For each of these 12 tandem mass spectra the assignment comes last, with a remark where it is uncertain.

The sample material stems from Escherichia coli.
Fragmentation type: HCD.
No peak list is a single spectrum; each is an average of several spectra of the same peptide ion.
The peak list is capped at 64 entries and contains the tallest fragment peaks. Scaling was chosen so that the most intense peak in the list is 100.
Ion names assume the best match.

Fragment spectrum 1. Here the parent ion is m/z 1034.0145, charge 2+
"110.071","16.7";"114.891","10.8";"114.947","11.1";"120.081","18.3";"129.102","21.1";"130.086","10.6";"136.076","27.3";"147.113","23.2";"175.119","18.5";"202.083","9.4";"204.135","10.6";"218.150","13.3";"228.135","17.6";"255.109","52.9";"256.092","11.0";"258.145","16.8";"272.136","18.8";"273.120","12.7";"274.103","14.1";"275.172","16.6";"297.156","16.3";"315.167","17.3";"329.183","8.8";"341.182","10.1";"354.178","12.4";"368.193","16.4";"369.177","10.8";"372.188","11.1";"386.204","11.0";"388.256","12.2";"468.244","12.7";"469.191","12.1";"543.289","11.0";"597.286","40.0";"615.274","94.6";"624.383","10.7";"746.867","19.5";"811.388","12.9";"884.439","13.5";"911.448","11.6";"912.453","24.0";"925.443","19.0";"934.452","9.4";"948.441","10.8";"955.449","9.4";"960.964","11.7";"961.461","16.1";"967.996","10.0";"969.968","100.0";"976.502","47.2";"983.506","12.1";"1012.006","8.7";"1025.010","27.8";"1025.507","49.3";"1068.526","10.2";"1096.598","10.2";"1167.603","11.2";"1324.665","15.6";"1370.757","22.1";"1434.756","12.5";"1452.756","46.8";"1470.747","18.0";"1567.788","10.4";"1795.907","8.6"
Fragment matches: 147.11 y1 +K; 218.15 y2 +A; 369.18 y3 +E[Cation:Na]; 468.24 y4 +V; 597.29 y5 +E; 1068.53 y10; 1452.76 y14; 1567.79 y15 +D; 1795.91 y17 +VE; 976.50 y18²⁺ +R; 272.14 b2 +DR; 615.27 b5 +VED; 1470.75 b14; 925.44 b17²⁺ +EVE[Cation:Na]; 960.96 b18²⁺ +A; 129.10 y1-H2O; 130.09 y1-NH3; 1434.76 y14-H2O; 968.00 y18-NH3²⁺; 255.11 b2-NH3; 354.18 b3-NH3; 1025.01 prec-H2O²⁺; 1025.51 prec-NH3²⁺; 961.46 b18²⁺ M+1
Candidate: DRVEDATLVLSVGDEVEAK plus a sodium ion in place of a proton (+21.982 Da), site not determined
Reliability: 0.99
Species: Escherichia coli

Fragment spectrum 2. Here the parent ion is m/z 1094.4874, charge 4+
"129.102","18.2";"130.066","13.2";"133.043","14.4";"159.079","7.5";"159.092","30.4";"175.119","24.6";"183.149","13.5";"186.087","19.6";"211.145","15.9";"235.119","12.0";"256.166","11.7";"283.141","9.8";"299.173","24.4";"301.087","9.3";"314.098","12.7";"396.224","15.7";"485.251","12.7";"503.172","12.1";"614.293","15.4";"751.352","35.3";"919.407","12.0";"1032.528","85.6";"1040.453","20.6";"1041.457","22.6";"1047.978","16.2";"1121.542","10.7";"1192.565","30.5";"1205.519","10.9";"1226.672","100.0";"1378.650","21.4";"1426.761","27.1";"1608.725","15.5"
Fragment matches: 175.12 y1 +R; 485.25 y3 +YF; 614.29 y4 +E; 751.35 y5 +H; 1032.53 y8 +PAI; 1192.57 y9 +C[Carbamidomethyl]; 1378.65 y10 +W; 1608.73 y12 +TE; 1205.52 y20²⁺; 503.17 b5; 919.41 b16²⁺; 314.10 b3-H2O; 235.12 int. PH; 256.17 int. LAA; 133.04 immonium C(cam); 159.09 immonium W
Candidate: DSEGNPTMKPHWEISQQEADAC[Carbamidomethyl]LAATEWC[Carbamidomethyl]PAIHEYFR
Reliability: 0.90
Species: Escherichia coli

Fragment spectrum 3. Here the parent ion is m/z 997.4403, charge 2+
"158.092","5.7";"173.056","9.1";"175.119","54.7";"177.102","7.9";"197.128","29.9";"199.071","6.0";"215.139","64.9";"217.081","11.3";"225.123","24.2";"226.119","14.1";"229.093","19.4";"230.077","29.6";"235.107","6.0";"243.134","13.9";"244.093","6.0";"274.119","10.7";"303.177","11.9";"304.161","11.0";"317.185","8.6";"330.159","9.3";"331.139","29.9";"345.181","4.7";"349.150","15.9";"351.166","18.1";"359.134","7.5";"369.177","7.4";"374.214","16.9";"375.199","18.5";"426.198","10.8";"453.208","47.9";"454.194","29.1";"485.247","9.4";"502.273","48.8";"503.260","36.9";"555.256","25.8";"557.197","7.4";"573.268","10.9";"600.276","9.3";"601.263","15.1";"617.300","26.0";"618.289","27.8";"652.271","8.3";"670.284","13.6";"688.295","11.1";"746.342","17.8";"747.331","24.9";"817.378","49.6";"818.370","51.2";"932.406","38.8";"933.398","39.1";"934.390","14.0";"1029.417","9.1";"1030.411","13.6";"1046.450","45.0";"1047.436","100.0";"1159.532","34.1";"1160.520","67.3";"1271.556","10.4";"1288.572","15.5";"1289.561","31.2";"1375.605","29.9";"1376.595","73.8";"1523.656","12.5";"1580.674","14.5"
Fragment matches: 175.12 y1 +R; 303.18 y2 +Q; 374.21 y3 +A; 502.27 y4 +Q; 617.30 y5 +D; 746.34 y6 +E; 817.38 y7 +A; 932.41 y8 +D; 1047.44 y9 +N[Deamidated]; 1160.52 y10 +L; 1289.56 y11 +E; 1376.60 y12 +S; 1523.66 y13 +F; 1580.67 y14 +G; 243.13 b2 +EI; 618.29 b6; 158.09 y1-NH3; 485.25 y4-NH3; 1029.42 y9-H2O; 1030.41 y9-NH3; 1271.56 y11-H2O; 225.12 b2-H2O; 453.21 b5-H2O; 454.19 b5-NH3; 600.28 b6-H2O; 601.26 b6-NH3; 688.30 b7-NH3; 215.14 a2; 199.07 int. SE-H2O; 217.08 int. SE; 229.09 int. GNG; 235.11 int. FS; 244.09 int. DQ; 818.37 y7 M+1; 933.40 y8 M+1; 934.39 y8 M+2
Candidate: EIGNGFSELN[Deamidated]DAEDQAQR
Reliability: 0.98
Species: Escherichia coli

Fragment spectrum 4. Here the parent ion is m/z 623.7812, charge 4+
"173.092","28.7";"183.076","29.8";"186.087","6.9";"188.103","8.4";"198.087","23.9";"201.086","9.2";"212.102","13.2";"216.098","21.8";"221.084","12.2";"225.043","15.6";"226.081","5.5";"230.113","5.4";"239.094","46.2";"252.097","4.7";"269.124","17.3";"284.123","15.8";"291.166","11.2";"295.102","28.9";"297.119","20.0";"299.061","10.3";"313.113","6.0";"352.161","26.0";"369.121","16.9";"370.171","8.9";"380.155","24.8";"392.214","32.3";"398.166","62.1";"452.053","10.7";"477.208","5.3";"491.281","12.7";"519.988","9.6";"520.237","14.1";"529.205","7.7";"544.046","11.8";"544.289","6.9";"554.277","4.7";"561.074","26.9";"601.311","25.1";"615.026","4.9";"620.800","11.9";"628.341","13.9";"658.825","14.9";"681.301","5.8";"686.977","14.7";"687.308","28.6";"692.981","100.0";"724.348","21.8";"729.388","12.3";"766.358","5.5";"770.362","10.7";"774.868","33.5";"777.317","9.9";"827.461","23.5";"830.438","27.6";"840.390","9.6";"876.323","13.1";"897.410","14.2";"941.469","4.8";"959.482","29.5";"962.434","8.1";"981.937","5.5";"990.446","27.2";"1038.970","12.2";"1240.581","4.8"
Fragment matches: 291.17 y3 +GSK; 392.21 y4 +T; 491.28 y5 +V; 628.34 y6 +H; 729.39 y7 +T; 830.44 y8 +T; 959.48 y9 +E; 544.29 y10²⁺ +K; 601.31 y11²⁺ +N; 658.83 y12²⁺ +D; 724.35 y13²⁺ +M; 774.87 y14²⁺ +T; 840.39 y15²⁺ +M; 897.41 y16²⁺ +N; 990.45 y18²⁺ +GE; 1038.97 y19²⁺ +P; 692.98 y19³⁺; 201.09 b2 +EA; 941.47 y9-H2O; 766.36 y14-NH3²⁺; 981.94 y18-NH3²⁺; 183.08 b2-H2O; 297.12 b4-H2O; 398.17 b5-H2O; 173.09 a2; 230.11 a3; 186.09 int. AGG; 198.09 int. GGT-H2O; 216.10 int. GGT; 284.12 int. PGE; 529.21 int. PGENM
Candidate: EAGGTPGENMTMDNKETTHVTGSK
Reliability: 0.99
Species: Escherichia coli

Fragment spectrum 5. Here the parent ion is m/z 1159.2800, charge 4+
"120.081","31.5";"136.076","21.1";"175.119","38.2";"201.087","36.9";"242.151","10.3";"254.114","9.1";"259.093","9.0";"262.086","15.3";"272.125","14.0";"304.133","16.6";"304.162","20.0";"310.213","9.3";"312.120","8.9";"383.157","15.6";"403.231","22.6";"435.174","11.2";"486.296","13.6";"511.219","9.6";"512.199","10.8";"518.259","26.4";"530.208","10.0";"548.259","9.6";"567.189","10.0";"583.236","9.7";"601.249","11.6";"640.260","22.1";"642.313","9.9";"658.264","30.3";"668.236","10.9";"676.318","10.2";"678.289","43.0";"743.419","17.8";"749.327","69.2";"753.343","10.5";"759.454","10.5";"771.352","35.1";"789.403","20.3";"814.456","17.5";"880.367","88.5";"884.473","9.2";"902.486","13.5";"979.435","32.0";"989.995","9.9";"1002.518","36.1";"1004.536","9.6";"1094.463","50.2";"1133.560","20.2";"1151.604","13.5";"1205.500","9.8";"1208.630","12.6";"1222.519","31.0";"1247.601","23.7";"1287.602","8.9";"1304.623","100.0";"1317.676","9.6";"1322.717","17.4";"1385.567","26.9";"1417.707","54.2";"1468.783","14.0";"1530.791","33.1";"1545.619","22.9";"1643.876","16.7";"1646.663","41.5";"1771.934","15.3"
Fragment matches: 175.12 y1 +R; 304.16 y2 +E; 403.23 y3 +V; 518.26 y4 +D; 678.29 y5 +C[Carbamidomethyl]; 749.33 y6 +A; 880.37 y7 +M; 979.44 y8 +V; 1094.46 y9 +D; 1222.52 y10 +Q; 1545.62 y12 +C[Carbamidomethyl]Y; 1646.66 y13 +T; 201.09 b2 +EA; 272.13 b3 +A; 530.21 b5 +EE; 601.25 b6 +A; 658.26 b7 +G; 771.35 b8 +I; 990.00 b20²⁺; 1205.50 y10-NH3; 254.11 b3-H2O; 383.16 b4-H2O; 512.20 b5-H2O; 583.24 b6-H2O; 640.26 b7-H2O; 753.34 b8-H2O; 242.15 int. AGI; 259.09 int. EE; 262.09 int. TC[Carbamidomethyl]; 310.21 int. PLV; 511.22 int. FFTD; 567.19 int. C[Carbamidomethyl]YQD; 120.08 immonium F; 136.08 immonium Y
Candidate: EAAEEAGIPLVVNHVGGMFGIFFTDAESVTC[Carbamidomethyl]YQDVMAC[Carbamidomethyl]DVER
Reliability: 0.99
Species: Escherichia coli

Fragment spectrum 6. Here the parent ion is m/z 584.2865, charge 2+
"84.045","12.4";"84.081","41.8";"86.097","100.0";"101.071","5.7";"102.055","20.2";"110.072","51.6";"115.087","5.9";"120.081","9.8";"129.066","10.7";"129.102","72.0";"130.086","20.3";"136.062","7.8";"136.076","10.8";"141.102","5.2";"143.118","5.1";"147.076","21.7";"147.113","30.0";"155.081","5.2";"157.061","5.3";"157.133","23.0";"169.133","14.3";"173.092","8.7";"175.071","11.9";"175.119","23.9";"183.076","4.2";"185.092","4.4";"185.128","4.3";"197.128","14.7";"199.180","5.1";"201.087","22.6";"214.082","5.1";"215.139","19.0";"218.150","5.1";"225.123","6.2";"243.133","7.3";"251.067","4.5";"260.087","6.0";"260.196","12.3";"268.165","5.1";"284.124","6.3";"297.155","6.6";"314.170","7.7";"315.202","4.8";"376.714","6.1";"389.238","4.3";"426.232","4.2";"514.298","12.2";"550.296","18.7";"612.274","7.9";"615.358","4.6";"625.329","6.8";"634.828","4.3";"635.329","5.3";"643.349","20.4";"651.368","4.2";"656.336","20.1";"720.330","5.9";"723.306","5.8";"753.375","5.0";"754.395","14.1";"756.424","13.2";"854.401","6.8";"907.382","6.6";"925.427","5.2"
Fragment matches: 147.11 y1 +K; 612.27 y5; 854.40 y7 +LE; 201.09 b2 +EA; 314.17 b3 +I; 129.10 y1-H2O; 130.09 y1-NH3; 315.20 y3-H3PO4; 514.30 y5-H3PO4; 723.31 y6-H2O; 756.42 y7-H3PO4; 183.08 b2-H2O; 102.06 a1; 173.09 a2; 84.05 immonium E-H2O; 84.08 immonium K-NH3; 86.10 immonium L/I; 101.07 immonium Q
Candidate: EAILEAQS[Phospho]VK
Reliability: 0.99
Species: Escherichia coli

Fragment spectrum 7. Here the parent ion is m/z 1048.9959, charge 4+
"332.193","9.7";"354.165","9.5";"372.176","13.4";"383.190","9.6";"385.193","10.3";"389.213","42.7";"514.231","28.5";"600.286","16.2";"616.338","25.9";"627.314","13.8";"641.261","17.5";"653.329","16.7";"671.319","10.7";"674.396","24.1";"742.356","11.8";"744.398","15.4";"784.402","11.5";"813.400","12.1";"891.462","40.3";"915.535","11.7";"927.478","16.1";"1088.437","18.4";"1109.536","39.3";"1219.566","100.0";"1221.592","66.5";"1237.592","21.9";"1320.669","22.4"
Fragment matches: 332.19 y3 +GQK; 389.21 y4 +G; 616.34 y6 +NL; 744.40 y7 +Q; 891.46 y8 +F; 1109.54 y10 +SM; 1237.59 y11 +Q; 372.18 b3 +EIE; 600.29 b5 +ID; 784.40 b7 +LA; 354.17 b3-H2O; 385.19 int. PMGV; 514.23 int. PMGVE; 627.31 int. PMGVEI; 641.26 int. PPGMEE
Candidate: EIEIDLAAAPMGVEIMAPPGMEEMTSQ[Deamidated]LQSMFQNLGGQK
Reliability: 0.85
Species: Escherichia coli

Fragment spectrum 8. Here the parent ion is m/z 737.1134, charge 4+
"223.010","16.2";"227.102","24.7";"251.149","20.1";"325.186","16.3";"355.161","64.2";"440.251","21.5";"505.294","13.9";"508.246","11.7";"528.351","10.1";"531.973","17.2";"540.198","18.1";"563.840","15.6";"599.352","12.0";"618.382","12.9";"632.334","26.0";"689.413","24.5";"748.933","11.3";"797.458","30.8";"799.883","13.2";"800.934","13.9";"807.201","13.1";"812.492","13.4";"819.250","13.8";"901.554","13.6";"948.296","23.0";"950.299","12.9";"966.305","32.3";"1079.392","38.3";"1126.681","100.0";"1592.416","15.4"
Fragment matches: 505.29 y4; 618.38 y5 +I; 689.41 y6 +A; 901.55 y8 +VL; 1126.68 y10 +PQ; 563.84 y10²⁺; 748.93 y13²⁺ +EQI; 797.46 y14²⁺ +P; 531.97 y14³⁺; 966.31 b7; 1079.39 b8 +L; 540.20 b8²⁺; 819.25 b6-H2O; 948.30 b7-H2O; 227.10 int. PE; 325.19 int. PQV; 355.16 int. PEQ
Candidate: EC[Carbamidomethyl]SHYC[Carbamidomethyl]ELVSSPEQIPQVLAIAMRK
Reliability: 0.90
Species: Escherichia coli

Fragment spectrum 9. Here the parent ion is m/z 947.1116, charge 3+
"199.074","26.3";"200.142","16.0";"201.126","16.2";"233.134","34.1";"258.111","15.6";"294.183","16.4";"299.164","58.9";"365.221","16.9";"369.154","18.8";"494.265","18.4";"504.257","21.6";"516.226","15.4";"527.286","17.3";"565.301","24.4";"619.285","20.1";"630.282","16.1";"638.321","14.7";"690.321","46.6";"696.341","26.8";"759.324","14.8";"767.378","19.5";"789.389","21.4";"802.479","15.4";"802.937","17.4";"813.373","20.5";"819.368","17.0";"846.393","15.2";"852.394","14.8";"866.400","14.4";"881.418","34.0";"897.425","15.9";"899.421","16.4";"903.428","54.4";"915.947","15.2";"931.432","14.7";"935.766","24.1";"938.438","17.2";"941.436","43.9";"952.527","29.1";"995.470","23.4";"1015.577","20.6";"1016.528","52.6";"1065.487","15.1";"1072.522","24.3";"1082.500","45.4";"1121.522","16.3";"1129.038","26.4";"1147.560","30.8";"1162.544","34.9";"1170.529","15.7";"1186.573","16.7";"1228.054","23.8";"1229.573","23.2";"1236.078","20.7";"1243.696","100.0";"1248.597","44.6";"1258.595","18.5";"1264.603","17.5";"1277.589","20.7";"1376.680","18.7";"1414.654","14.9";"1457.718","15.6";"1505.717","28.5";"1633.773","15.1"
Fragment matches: 294.18 y2 +FK; 365.22 y3 +A; 494.27 y4 +E; 565.30 y5 +A; 696.34 y6 +M; 767.38 y7 +A; 881.42 y8 +N; 995.47 y9 +N; 1082.50 y10 +S; 1229.57 y11 +F; 1414.65 y13 +AN; 527.29 b10²⁺; 941.44 prec-NH3³⁺
Candidate: E[Glu->pyro-Glu]KDAIATVN[Deamidated]KQEDANFSNNAMAEAFK
Reliability: 0.75
Other possibilities: E[Glu->pyro-Glu]KDAIATVNKQEDAN[Deamidated]FSNNAMAEAFK 0.15
The doubt is over which residue is modified.
Species: Escherichia coli

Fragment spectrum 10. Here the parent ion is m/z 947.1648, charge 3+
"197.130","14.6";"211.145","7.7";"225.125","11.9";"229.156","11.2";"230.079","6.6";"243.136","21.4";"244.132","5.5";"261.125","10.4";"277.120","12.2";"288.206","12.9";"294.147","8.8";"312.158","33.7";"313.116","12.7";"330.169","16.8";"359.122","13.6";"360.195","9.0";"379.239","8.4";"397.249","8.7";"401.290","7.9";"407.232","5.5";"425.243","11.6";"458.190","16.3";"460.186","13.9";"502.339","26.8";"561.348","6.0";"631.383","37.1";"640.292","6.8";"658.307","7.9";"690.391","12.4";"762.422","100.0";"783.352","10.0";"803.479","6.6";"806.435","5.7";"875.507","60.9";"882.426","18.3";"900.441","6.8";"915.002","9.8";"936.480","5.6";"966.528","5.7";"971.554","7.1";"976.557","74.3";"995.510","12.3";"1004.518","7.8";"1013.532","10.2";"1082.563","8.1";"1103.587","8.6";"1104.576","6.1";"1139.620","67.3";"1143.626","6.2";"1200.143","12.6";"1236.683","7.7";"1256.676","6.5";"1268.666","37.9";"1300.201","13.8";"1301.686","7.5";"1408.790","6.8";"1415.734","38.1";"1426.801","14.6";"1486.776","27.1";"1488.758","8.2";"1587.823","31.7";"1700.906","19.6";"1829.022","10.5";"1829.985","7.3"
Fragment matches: 288.21 y2 +IR; 401.29 y3 +L; 502.34 y4 +T; 631.38 y5 +E; 225.13 b2 +E[Glu->pyro-Glu]L; 312.16 b3 +S; 425.24 b4 +I; 783.35 b7 +NDE; 882.43 b8 +V; 995.51 b9 +I; 1236.68 b11 +KL; 1408.79 b13 +TA; 294.15 b3-H2O; 407.23 b4-H2O; 197.13 a2; 397.25 a4; 359.12 int. NDE; 458.19 int. NDEV
Candidate: E[Glu->pyro-Glu]LSINDEVIKLTAFEYTIM[Oxidation]ETLIR
Reliability: 0.98
Species: Escherichia coli

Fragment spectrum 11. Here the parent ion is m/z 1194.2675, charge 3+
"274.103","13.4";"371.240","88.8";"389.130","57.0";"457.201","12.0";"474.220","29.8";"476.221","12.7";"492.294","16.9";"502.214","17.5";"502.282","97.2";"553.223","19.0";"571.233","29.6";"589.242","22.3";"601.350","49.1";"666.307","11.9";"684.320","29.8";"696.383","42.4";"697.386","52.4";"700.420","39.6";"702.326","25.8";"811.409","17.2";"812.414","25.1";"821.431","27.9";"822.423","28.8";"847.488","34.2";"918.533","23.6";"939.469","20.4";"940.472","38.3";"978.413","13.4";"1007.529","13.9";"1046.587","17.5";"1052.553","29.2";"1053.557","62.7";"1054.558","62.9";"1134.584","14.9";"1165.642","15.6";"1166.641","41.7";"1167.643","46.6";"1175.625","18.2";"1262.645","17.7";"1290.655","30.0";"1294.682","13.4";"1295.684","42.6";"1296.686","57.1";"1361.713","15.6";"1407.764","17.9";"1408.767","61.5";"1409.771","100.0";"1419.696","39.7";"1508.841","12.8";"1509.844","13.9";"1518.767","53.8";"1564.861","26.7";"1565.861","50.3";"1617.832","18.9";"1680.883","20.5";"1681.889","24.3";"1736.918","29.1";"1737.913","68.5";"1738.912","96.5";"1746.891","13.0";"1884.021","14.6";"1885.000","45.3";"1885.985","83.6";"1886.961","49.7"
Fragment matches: 371.24 y3 +PVR; 502.28 y4 +M; 601.35 y5 +V; 700.42 y6 +V; 847.49 y7 +F; 918.53 y8 +A; 1046.59 y9 +Q; 1175.63 y10 +E; 1290.66 y11 +D; 1419.70 y12 +E; 1518.77 y13 +V; 1617.83 y14 +V; 589.24 b6; 702.33 b7 +I; 571.23 b6-H2O; 684.32 b7-H2O; 274.10 a3; 476.22 int. EQAF
Candidate: EDGTSVIPFFTSLEALQQVVEDEQAFVVMPVR
Reliability: 0.90

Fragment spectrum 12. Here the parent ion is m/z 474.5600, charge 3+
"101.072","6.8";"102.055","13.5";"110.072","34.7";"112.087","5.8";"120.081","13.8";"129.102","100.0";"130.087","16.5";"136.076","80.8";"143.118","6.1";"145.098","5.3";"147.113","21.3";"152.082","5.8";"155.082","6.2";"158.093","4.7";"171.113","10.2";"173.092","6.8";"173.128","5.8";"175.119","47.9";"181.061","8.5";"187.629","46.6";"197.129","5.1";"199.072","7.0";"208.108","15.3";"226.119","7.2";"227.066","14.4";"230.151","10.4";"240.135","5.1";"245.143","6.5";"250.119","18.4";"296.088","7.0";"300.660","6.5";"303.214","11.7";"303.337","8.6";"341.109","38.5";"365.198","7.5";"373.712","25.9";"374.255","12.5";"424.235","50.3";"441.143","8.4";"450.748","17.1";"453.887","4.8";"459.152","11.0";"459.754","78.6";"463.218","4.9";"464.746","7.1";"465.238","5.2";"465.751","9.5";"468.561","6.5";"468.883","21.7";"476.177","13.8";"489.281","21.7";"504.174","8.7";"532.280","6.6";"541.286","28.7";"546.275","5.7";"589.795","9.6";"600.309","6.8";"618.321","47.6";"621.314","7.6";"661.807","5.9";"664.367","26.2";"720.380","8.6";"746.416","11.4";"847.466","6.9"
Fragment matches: 175.12 y1 +R; 303.21 y2 +K; 374.26 y3 +A; 187.63 y3²⁺; 489.28 y4 +D; 245.14 y4²⁺; 618.32 y5 +E; 746.42 y6 +K; 373.71 y6²⁺; 847.47 y7 +T; 424.24 y7²⁺; 459.75 y8²⁺ +A; 541.29 y9²⁺ +Y; 227.07 b2 +E[Glu->pyro-Glu]D; 341.11 b3 +N; 504.17 b4 +Y; 158.09 y1-NH3; 600.31 y5-H2O; 300.66 y5-H2O²⁺; 365.20 y6-NH3²⁺; 450.75 y8-H2O²⁺; 532.28 y9-H2O²⁺; 589.80 y10-NH3²⁺; 199.07 a2; 476.18 a4; 468.56 prec-H2O³⁺; 468.88 prec-NH3³⁺; 145.10 int. AT-CO; 155.08 int. AT-H2O; 173.09 int. AT; 230.15 int. TK; 102.06 immonium E; 112.09 immonium R-NH3; 136.08 immonium Y
Candidate: E[Glu->pyro-Glu]DNYATKEDAKR
Reliability: 0.99
Species: Escherichia coli